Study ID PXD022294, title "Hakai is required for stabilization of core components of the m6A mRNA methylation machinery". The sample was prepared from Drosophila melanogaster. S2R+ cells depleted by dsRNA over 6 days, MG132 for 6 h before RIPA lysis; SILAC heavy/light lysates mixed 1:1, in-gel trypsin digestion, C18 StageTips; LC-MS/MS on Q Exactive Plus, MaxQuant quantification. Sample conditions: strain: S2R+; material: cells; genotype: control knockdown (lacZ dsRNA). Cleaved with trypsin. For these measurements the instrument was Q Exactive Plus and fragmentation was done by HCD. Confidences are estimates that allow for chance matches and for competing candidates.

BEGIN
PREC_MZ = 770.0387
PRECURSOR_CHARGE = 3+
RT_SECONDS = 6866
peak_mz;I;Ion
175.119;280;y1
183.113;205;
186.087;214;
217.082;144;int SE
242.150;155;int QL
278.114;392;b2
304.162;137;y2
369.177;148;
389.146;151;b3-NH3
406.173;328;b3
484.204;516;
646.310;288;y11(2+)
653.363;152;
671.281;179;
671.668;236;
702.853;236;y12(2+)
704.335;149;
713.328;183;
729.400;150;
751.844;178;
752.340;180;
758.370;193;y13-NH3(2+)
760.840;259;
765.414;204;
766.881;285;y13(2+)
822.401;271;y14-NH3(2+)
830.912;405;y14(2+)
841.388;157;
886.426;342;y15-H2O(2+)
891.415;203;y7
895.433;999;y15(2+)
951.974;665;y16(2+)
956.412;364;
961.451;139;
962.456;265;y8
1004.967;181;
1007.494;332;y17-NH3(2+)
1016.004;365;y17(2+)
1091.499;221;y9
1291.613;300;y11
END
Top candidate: YNQLEQQLSLEASEKNEER [very strong]
Monoisotopic mass: 2307.0979 Da | Mass error: -1.6 ppm | Bonds covered: 12 of 18 | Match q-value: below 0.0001 | Residues the ladder does not order: Y1-N2, S9-L10, S13-E17